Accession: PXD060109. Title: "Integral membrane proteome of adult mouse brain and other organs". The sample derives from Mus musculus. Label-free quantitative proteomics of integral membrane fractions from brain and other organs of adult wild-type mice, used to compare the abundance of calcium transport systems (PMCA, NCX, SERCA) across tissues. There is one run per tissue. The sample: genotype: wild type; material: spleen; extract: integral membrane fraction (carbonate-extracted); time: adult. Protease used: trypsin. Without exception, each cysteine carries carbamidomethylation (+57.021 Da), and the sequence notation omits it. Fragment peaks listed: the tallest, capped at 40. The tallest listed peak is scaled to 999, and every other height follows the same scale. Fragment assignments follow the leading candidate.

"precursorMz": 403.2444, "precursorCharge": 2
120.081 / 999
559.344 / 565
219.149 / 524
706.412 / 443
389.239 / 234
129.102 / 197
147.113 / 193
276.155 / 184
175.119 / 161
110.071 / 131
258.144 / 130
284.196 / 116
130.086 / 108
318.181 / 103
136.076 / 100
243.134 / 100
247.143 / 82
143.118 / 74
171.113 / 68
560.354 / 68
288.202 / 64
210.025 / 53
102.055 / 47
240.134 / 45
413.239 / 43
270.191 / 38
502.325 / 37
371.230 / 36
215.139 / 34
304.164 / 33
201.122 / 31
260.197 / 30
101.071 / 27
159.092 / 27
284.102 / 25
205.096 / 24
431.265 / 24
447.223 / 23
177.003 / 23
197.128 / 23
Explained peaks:
147.113 y1
276.155 y2
389.239 y3
502.325 y4
559.344 y5
706.412 y6
247.143 b2
304.164 b3
129.102 y1-18
130.086 y1-17
258.144 y2-18
371.230 y3-18
219.149 a2
143.118 internal GI-28
171.113 internal GI
205.096 internal FG
215.139 internal LE-28
243.134 internal LE
284.196 internal GIL
318.181 internal FGI
413.239 internal GILE
431.265 internal FGIL
102.055 immonium E
120.081 immonium F
ID: VFGILEK 99%
Modifications: none | Elemental formula: C39H64N8O10 | Theoretical neutral mass: 804.4745 Da | Mass error: -0.4 ppm | Explained intensity: 84% | Bond coverage: 6 of 6 | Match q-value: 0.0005 | Neutral mass: 804.474 Da | Residues the ladder does not order: none